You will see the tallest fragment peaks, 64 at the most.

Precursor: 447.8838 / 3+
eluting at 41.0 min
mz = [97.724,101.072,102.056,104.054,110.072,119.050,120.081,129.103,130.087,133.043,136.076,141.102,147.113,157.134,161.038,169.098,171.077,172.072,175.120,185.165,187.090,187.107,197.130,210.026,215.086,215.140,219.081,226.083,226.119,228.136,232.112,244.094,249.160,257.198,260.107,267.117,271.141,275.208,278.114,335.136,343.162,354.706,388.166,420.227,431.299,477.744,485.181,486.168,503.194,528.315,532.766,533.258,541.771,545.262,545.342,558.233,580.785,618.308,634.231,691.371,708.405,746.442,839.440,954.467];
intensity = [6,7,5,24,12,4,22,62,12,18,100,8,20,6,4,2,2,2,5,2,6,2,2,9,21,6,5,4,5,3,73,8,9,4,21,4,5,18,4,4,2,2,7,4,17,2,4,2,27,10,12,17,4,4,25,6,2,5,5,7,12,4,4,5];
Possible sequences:
- C[Carbamidomethyl]VQDMYNGVKK - 99%
Calculated mass: 1340.6217 Da | Share of listed intensity explained: 75% | Bonds covered: 8 of 10 | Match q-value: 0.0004 | Observed mass: 1340.630 Da | Peptide ends: one end was not made by the enzyme
Assigned peaks:
101.072 immonium Q
104.054 immonium M
129.103 y(1)-H2O
130.087 y(1)-NH3
133.043 a(1)
136.076 immonium Y
147.113 y(1)
172.072 internal NG
228.136 internal VQ
232.112 a(2)
244.094 internal QD
257.198 y(2)-H2O
260.107 b(2)
271.141 internal NGV
275.208 y(2)
278.114 internal YN
335.136 internal YNG
343.162 internal VQD
354.706 y(6)²⁺
388.166 b(3)
420.227 y(7)²⁺
431.299 y(4)
477.744 y(8)²⁺
485.181 b(4)-H2O
486.168 b(4)-NH3
503.194 b(4)
528.315 y(5)-NH3
532.766 y(9)-H2O²⁺
533.258 y(9)-NH3²⁺
541.771 y(9)²⁺
545.342 y(5)
634.231 b(5)
708.405 y(6)
839.440 y(7)
954.467 y(8)

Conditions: Derived from Nematostella vectensis. Sample details: material: whole polyps (3 females pooled); strain: North Carolina population; treatment: control (20 °C, normal conditions). The proteins had been digested by trypsin. The mass spectrometer used was Q Exactive, with HCD as the fragmentation method.